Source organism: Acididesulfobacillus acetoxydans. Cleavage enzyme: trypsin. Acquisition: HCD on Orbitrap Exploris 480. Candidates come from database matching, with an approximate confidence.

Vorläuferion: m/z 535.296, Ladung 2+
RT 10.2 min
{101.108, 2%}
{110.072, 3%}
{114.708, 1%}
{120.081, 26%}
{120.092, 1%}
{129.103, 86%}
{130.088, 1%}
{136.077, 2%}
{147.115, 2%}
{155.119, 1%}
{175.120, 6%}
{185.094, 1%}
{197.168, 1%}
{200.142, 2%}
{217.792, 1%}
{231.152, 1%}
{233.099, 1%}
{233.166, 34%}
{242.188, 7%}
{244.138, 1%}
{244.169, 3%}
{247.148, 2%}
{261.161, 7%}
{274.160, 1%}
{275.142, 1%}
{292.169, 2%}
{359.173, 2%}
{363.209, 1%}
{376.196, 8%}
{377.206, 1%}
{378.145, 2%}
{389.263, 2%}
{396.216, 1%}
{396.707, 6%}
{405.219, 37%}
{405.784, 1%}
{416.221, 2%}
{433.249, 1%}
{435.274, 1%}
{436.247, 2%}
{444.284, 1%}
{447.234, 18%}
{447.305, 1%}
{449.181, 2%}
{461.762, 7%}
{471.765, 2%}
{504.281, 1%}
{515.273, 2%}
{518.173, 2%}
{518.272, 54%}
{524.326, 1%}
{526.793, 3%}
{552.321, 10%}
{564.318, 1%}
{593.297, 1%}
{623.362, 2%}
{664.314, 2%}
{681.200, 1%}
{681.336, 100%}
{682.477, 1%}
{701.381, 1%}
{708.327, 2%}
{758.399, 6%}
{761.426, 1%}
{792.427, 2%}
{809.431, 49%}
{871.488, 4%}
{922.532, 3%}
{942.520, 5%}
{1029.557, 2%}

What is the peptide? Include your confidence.
FLKYAAGGSR (near certain, 99%)

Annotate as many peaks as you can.
* 101.108 = Imm-K
* 120.081 = Imm-F
* 136.077 = Imm-Y
* 175.120 = y1
* 233.166 = a2
* 242.188 = internal LK
* 261.161 = b2
* 292.169 = internal KY
* 359.173 = y4-17
* 376.196 = y4
* 396.216 = y8-18^2
* 396.707 = y8-17^2
* 405.219 = y8^2
* 447.234 = y5
* 461.762 = y9^2
* 518.272 = y6
* 524.326 = a4
* 552.321 = b4
* 623.362 = b5
* 664.314 = y7-17
* 681.336 = y7
* 809.431 = y8
Probably mixed in: KAIGHEFIR [z=2] - b2 200.142, y3 435.274, y4 564.318, y5 701.381, y6 758.399, y7 871.488, y8 942.520